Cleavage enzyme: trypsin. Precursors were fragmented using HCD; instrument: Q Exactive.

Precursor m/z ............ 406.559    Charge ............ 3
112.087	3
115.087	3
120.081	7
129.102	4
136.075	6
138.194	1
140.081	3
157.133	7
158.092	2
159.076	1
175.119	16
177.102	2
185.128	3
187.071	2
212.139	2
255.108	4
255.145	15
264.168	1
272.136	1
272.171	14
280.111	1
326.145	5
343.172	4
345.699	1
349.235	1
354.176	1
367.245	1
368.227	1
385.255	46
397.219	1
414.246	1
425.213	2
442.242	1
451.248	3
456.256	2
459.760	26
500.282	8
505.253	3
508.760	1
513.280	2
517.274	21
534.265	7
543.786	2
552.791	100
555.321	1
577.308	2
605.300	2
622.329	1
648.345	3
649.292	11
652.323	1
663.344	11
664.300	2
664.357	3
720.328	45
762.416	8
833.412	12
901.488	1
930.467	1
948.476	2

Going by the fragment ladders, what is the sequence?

The neutral mass is 1216.655 Da for the 3+ precursor at m/z 406.559.

Start at 19.018 (water plus a proton) and follow the y series from the C-terminus:
y1 175.119: +156.101 = R
y2 272.171: +97.052 = P
y3 385.255: +113.084 = L/I
y4 500.282: +115.027 = D
y5 663.344: +163.062 = Y
y6 762.416: +99.072 = V
Last y ion to MH+: 455.25 = an unresolved gap

b series | from N-terminus | start H+ (1.007):
b2 185.128: +184.121 = a gap that may be A + L/I (this step gives no order)
b4 456.256: +271.128 = a gap that may be D + R (this step gives no order)
b5 555.321: +99.065 = V
b7 833.412: +278.091 = a gap that may be D + Y, or F + M, or M + M(+15.99) (this step gives no order)
Final b -> MH+ less water: 366.24 = an unresolved gap

These steps get as far as <gap 184.121><gap 271.128>VYDLPR, leaving the gaps open. I and L are not distinguished.

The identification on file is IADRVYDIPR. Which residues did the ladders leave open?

- IA: calculated 184.121, observed 184.121
- DR: calculated 271.128, observed 271.128
Peptide mass: 1216.656 Da (calculated).

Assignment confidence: 0.99
Identified fragments: 175.119 is y1 +R, 272.171 is y2 +P, 385.255 is y3 +I, 500.282 is y4 +D, 663.344 is y5 +Y, 762.416 is y6 +V, 459.760 is y7²⁺ +R, 517.274 is y8²⁺ +D, 552.791 is y9²⁺ +A, 185.128 is b2 +IA, 456.256 is b4 +DR, 555.321 is b5 +V, 833.412 is b7 +YD, 158.092 is y1-NH3, 255.145 is y2-NH3, 367.245 is y3-H2O, 368.227 is y3-NH3, 901.488 is y7-NH3, 451.248 is y7-NH3²⁺, 508.760 is y8-NH3²⁺, 543.786 is y9-H2O²⁺, 157.133 is a2, 159.076 is AD-CO internal, 187.071 is AD internal, 272.136 is DR internal, 343.172 is ADR internal, 442.242 is ADRV internal, 534.265 is DRVY internal, 112.087 is imm(R-NH3), 136.075 is imm(Y)